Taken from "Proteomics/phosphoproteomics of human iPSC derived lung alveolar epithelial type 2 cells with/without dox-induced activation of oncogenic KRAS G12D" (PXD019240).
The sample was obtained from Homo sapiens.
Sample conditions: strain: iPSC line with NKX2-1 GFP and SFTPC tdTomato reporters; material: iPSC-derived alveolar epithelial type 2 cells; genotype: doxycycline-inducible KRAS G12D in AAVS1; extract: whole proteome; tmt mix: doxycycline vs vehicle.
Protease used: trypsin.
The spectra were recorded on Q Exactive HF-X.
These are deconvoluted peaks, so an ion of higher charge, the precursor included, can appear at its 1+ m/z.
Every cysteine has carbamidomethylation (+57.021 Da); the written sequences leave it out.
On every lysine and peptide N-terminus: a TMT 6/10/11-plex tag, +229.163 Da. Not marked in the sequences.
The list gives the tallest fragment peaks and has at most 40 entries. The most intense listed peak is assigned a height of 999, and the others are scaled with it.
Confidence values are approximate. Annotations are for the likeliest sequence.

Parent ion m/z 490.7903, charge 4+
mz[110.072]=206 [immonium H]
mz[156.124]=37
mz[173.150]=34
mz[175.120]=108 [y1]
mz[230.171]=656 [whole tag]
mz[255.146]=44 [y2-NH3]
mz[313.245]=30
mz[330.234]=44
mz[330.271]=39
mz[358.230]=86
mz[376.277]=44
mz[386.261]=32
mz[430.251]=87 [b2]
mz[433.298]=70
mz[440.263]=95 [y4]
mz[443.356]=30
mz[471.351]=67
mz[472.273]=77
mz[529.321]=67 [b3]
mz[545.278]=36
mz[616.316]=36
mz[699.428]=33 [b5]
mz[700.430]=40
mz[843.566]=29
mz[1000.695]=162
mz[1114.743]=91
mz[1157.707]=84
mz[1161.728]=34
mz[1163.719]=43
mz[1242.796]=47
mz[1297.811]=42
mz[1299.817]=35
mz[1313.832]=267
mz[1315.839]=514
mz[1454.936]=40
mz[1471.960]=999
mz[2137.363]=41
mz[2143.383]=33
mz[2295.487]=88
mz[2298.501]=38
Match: AEVLGHKTPEPAPR
Estimated confidence: very likely
Runners-up: none
Calculated monoisotopic mass: 1959.1307 Da; Explained intensity: 28%; Bond coverage: 5 of 13; Order not fixed by the main ion series: A1-E2, L4-G5, H6-E10, P11-P13